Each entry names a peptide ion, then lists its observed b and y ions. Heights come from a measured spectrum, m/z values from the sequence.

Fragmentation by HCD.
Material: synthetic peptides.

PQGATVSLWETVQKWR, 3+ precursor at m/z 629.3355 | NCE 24
175.119 → 58 y1
226.119 → 354 b2
283.140 → 38 b3
354.177 → 36 b4
358.714 → 15 y5++
361.198 → 62 y2
409.238 → 73 y6++
473.759 → 52 y7++
489.293 → 38 y3
554.293 → 46 b6
566.799 → 61 y8++
617.352 → 109 y4
623.341 → 310 y9++
641.325 → 29 b7
666.857 → 88 y10++
716.391 → 77 y11++
754.409 → 81 b8
766.915 → 96 y12++
802.433 → 57 y13++
817.468 → 112 y6
830.944 → 1000 y14++
856.444 → 13 b15++
894.973 → 305 y15++
940.489 → 24 b9
946.510 → 103 y7
1132.590 → 57 y8

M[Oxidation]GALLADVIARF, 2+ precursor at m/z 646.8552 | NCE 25
166.086 → 31 y1
205.064 → 665 b2
276.101 → 1000 b3
322.187 → 132 y2
389.185 → 563 b4
393.224 → 209 y3
396.224 → 7 y7++
502.269 → 341 b5
506.309 → 198 y4
509.308 → 68 y9++
564.316 → 49 b11++
573.307 → 106 b6
605.377 → 130 y5
688.333 → 30 b7
720.404 → 289 y6
787.402 → 40 b8
791.441 → 663 y7
900.486 → 20 b9
904.525 → 369 y8
971.523 → 13 b10
1017.609 → 208 y9
1088.646 → 17 y10
1145.668 → 17 y11

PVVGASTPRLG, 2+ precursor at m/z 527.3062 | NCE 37
197.128 → 532 b2
296.197 → 46 b3
345.224 → 5 y3
353.218 → 24 b4
424.255 → 8 b5
442.277 → 85 y4
543.325 → 37 y5
612.335 → 8 b7
630.357 → 146 y6
701.394 → 97 y7
758.416 → 697 y8
857.484 → 1000 y9
956.552 → 171 y10

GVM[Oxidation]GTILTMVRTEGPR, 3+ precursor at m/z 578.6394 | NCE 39
157.097 → 359 b2
165.100 → 275 y3++
175.119 → 597 y1
304.133 → 106 b3
329.193 → 486 y3
407.730 → 43 y7++
473.250 → 136 y8++
523.774 → 313 y9++
559.283 → 117 y5
580.316 → 724 y10++
588.317 → 63 b11++
636.858 → 515 y11++
687.382 → 284 y12++
715.893 → 1000 y13++
780.400 → 41 b15++
789.411 → 199 y14++
789.417 → 199 b8
945.493 → 51 y8
1046.541 → 60 y9

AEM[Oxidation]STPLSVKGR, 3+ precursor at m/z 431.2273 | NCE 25
175.119 → 7 y1
180.621 → 2 y3++
201.087 → 354 b2
230.156 → 10 y4++
232.140 → 36 y2
273.672 → 44 y5++
330.214 → 15 y6++
348.122 → 63 b3
360.235 → 69 y3
378.740 → 567 y7++
429.264 → 172 y8++
435.154 → 9 b4
459.304 → 39 y4
472.780 → 481 y9++
536.202 → 14 b5
546.298 → 1000 y10++
610.819 → 48 y11++
659.420 → 27 y6
756.473 → 260 y7
857.520 → 25 y8
944.552 → 14 y9

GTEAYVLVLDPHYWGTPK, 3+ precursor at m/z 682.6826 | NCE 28
147.113 → 135 y1
159.076 → 313 b2
244.166 → 441 y2
288.119 → 250 b3
345.213 → 43 y3
359.156 → 304 b4
402.235 → 62 y4
444.722 → 151 y7++
493.248 → 1000 y8++
522.219 → 177 b5
550.762 → 214 y9++
588.314 → 99 y5
607.304 → 340 y10++
621.288 → 102 b6
648.335 → 38 b12++
656.838 → 482 y11++
713.380 → 939 y12++
734.372 → 101 b7
751.377 → 124 y6
762.914 → 636 y13++
833.440 → 75 b8
844.446 → 515 y14++
879.964 → 196 y15++
888.436 → 95 y7
944.486 → 100 y16++
985.489 → 599 y8
1100.516 → 267 y9
1213.600 → 260 y10
1312.668 → 111 y11
1425.753 → 67 y12

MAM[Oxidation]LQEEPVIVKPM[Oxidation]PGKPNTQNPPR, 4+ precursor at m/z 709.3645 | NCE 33
175.119 → 54 y1
203.085 → 302 b2
272.172 → 39 y2
350.120 → 1000 b3
369.224 → 224 y3
462.238 → 340 y8++
463.204 → 154 b4
483.267 → 96 y4
483.914 → 109 y13+++
526.286 → 42 y9++
526.612 → 104 y14+++
559.635 → 37 y15+++
591.263 → 84 b5
597.330 → 121 y16+++
603.323 → 419 y11++
611.326 → 73 y5
630.352 → 58 y17+++
662.703 → 789 y18+++
676.841 → 58 y12++
693.362 → 386 b12++
705.717 → 71 y19+++
712.374 → 84 y6
720.305 → 53 b6
725.367 → 804 y13++
748.732 → 98 y20+++
789.414 → 312 y14++
791.418 → 65 y21+++
826.417 → 65 y7
829.113 → 62 y22+++
838.949 → 260 y15++
849.348 → 65 b7
895.491 → 309 y16++
923.469 → 682 y8
945.025 → 84 y17++
993.551 → 505 y18++
1045.469 → 28 b9
1051.564 → 25 y9
1058.073 → 88 y19++
1108.586 → 24 y10
1122.594 → 121 y20++
1186.623 → 18 y21++
1205.639 → 222 y11
1385.717 → 97 b12
1449.727 → 140 y13

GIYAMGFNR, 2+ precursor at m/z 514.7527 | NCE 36
171.113 → 137 b2
175.119 → 270 y1
289.162 → 103 y2
334.176 → 251 b3
405.213 → 58 b4
436.230 → 69 y3
493.252 → 719 y4
624.292 → 1000 y5
695.329 → 867 y6
858.393 → 696 y7

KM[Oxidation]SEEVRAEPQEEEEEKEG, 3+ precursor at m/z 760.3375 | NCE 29
205.082 → 74 y2
276.138 → 144 b2
333.177 → 360 y3
462.219 → 154 y4
538.756 → 380 b9++
587.282 → 42 b10++
591.262 → 80 y5
602.254 → 128 y10++
621.255 → 74 b5
651.311 → 125 b11++
715.833 → 208 b12++
720.305 → 124 y6
780.345 → 269 y13++
780.354 → 269 b13++
829.879 → 200 y14++
844.875 → 411 b14++
849.347 → 70 y7
894.400 → 52 y15++
909.397 → 625 b15++
958.921 → 73 y16++
973.918 → 1000 b16++
1002.437 → 475 y17++
1037.965 → 185 b17++
1075.955 → 475 y18++
1203.501 → 73 y10

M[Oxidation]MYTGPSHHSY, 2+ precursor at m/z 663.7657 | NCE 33
182.081 → 237 y1
269.113 → 122 y2
279.083 → 892 b2
364.162 → 43 y6++
392.672 → 56 y7++
406.172 → 421 y3
442.146 → 689 b3
443.196 → 82 y8++
461.183 → 44 b8++
524.728 → 79 y9++
529.713 → 54 b9++
543.231 → 185 y4
600.216 → 35 b5
630.263 → 61 y5
727.316 → 370 y6
784.337 → 876 y7
885.385 → 1000 y8
921.359 → 41 b8
1048.448 → 813 y9
1058.418 → 33 b9
1179.489 → 97 y10

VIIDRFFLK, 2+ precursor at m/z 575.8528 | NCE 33
147.113 → 269 y1
213.160 → 199 b2
260.197 → 97 y2
355.721 → 20 y5++
407.265 → 29 y3
469.777 → 113 y7++
526.319 → 183 y8++
554.334 → 17 y4
597.372 → 58 b5
710.435 → 116 y5
744.440 → 94 b6
825.462 → 214 y6
891.509 → 280 b7
938.546 → 1000 y7
1004.593 → 213 b8
1051.630 → 164 y8

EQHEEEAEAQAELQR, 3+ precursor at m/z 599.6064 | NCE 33
175.119 → 142 y1
208.634 → 5 y3++
258.108 → 6 b2
303.178 → 123 y2
308.674 → 6 y5++
372.704 → 7 y6++
391.651 → 44 b6++
395.167 → 105 b3
408.222 → 5 y7++
416.262 → 318 y3
427.170 → 57 b7++
491.691 → 98 b8++
524.210 → 88 b4
527.210 → 43 b9++
545.304 → 495 y4
572.783 → 7 y10++
591.239 → 8 b10++
616.341 → 1000 y5
653.253 → 130 b5
744.400 → 425 y6
782.295 → 228 b6
815.437 → 270 y7
853.332 → 331 b7
944.480 → 47 y8
982.375 → 287 b8
1015.517 → 8 y9
1053.412 → 101 b9
1181.471 → 6 b10

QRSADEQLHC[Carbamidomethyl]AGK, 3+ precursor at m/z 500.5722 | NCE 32
147.113 → 172 y1
204.134 → 207 y2
275.171 → 120 y3
279.635 → 54 b5++
285.167 → 58 b2
286.634 → 470 y5++
343.176 → 136 y6++
344.156 → 142 b6++
372.199 → 21 b3
407.205 → 35 y7++
408.186 → 126 b7++
435.202 → 606 y4
443.236 → 70 b4
464.728 → 20 b8++
471.727 → 164 y8++
533.257 → 271 b9++
558.263 → 854 b5
572.261 → 1000 y5
608.275 → 49 y11++
613.273 → 240 b10++
648.791 → 168 b11++
677.302 → 388 b12++
685.345 → 410 y6
686.325 → 294 y12++
687.306 → 639 b6
813.404 → 68 y7
815.364 → 573 b7
928.448 → 408 b8
1065.507 → 30 b9